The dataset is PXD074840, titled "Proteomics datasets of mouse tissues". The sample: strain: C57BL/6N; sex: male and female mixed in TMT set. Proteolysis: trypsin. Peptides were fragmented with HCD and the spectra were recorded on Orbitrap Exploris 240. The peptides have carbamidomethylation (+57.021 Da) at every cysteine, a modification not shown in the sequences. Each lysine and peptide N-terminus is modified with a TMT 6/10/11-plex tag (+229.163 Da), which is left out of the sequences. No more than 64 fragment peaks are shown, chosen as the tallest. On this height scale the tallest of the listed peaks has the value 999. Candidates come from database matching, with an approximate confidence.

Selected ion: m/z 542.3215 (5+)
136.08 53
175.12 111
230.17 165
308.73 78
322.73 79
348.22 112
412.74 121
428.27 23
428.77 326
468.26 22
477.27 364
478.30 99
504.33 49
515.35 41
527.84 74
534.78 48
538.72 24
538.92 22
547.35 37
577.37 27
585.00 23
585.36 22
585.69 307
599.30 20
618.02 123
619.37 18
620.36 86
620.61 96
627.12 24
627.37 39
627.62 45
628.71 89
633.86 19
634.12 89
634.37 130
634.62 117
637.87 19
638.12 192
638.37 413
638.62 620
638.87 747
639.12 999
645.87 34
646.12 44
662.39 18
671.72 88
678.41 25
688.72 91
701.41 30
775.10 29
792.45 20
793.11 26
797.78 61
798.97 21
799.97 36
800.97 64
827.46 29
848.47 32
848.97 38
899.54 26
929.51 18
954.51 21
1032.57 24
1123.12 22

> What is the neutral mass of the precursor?
A neutral mass of 2706.571 Da follows from (m/z − 1.00728) × 5.

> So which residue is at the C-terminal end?
R (arginine).

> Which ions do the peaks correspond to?
ion	m/z
y1	175.12
y3++	348.22
y4++	412.74
y5++	477.27
y6++	534.78
y7++	599.30
y9++	827.46
y10+++	585.00
y11+++	618.02
y13++	1032.57
y13+++	688.72
b2++	322.73
b4++	428.77
b5++	478.30
b6++	527.84
b7++	577.37
b8+++	504.33
b9+++	547.35
b10+++	585.69
b11+++	628.71
b12+++	671.72
y2-NH3	515.35
y3-NH3	678.41
y5-H2O++	468.26
p-H2O^5	538.72
p-NH3^5	538.92
Imm-Y	136.08
whole tag	230.17

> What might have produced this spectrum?
GKPDVVVKEDEEYKR (very high, 99%)